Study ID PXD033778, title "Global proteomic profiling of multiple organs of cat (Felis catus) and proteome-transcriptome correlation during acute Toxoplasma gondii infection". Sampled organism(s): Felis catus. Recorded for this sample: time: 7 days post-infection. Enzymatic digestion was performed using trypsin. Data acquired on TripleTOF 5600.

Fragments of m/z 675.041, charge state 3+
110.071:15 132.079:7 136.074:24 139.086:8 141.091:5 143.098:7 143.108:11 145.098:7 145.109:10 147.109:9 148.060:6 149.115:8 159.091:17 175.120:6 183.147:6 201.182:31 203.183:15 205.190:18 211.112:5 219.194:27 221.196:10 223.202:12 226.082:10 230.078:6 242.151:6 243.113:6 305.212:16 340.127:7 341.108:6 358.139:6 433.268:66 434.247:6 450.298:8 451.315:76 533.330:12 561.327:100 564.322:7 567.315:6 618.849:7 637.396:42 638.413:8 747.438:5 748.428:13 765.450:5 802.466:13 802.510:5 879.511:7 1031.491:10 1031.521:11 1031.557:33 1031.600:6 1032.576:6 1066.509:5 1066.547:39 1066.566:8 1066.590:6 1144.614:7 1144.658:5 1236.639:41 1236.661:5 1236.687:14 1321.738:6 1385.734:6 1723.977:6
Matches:
1) [iTRAQ8plex]-QQIQNDLNQWK[iTRAQ8plex] (prob. 0.99)
Mods: an iTRAQ 8-plex tag on the N-terminus and an iTRAQ 8-plex tag on K11 | Molecular formula: C75[13C]14H143N25[15N]2O26 | Calculated mass: 2022.1108 Da | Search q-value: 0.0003 | Residues whose order the peaks leave open: I3-Q4, N5-D6
Marked peaks: 561.327 -> b2; 451.315 -> y1; 433.268 -> b1; 637.396 -> y2; 159.091 -> imm W; 305.212 -> cleaved tag; 802.466 -> b4; 748.428 -> y3-NH3; 533.330 -> a2; 1031.521 -> b6; 1144.614 -> b7; 230.078 -> ND internal; 765.450 -> y3; 747.438 -> y3-H2O